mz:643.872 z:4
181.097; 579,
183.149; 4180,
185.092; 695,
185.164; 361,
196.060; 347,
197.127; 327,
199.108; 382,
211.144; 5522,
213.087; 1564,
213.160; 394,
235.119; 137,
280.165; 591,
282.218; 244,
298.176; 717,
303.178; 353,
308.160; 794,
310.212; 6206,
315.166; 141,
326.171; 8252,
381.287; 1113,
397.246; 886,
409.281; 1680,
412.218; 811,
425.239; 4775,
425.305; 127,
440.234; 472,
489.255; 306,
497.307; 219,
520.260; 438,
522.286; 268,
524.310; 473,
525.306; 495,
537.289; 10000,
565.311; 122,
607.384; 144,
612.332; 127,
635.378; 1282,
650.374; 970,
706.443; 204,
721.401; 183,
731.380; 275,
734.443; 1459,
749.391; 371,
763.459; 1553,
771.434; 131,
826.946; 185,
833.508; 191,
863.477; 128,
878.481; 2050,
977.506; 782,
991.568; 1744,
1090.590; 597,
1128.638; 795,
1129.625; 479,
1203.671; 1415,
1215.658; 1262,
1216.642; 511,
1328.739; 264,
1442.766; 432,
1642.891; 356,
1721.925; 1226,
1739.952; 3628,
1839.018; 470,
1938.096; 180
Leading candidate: DPIVPLVVPTVNLSHLDLIPHQR
Match confidence: 0.99
Modifications: none
Neutral mass: 2571.459 Da
Order not fixed by the main ion series: D1-P2, Q22-R23
Ions assigned: 303.18 = y2 | 440.23 = y3 | 537.29 = y4 | 650.37 = y5 | 763.46 = y6 | 878.48 = y7 | 991.57 = y8 | 1128.64 = y9 | 1215.66 = y10 | 1328.74 = y11 | 1442.77 = y12 | 771.43 = y13(2+) | 1642.89 = y14 | 1739.95 = y15 | 1839.02 = y16 | 1938.10 = y17 | 213.09 = b2 | 326.17 = b3 | 425.24 = b4 | 522.29 = b5 | 635.38 = b6 | 734.44 = b7 | 833.51 = b8 | 520.26 = y4-NH3 | 1721.93 = y15-H2O | 308.16 = b3-H2O | 185.09 = a2 | 298.18 = a3 | 397.25 = a4 | 607.38 = a6 | 181.10 = internal PT-H2O | 183.15 = internal PI-CO | 185.16 = internal IV-CO | 197.13 = internal VP | 199.11 = internal PT | 211.14 = internal PI | 213.16 = internal IV | 235.12 = internal PH | 310.21 = internal PIV | 315.17 = internal TVN | 409.28 = internal VPLV | 412.22 = internal PTVN | 525.31 = internal PTVNL | 612.33 = internal PTVNLS

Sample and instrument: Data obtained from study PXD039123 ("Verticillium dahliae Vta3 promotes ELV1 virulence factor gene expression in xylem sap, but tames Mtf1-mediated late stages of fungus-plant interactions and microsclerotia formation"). Sample species: Verticillium dahliae JR2. Conditions of this sample: strain: JR2; material: mycelium; medium: potato dextrose medium; time: 5 days growth; extract: GFP-Trap pull-down eluate. Digest: trypsin. Instrument of acquisition: Q Exactive HF. Fragments with a clear isotope pattern were recalculated as singly charged ions.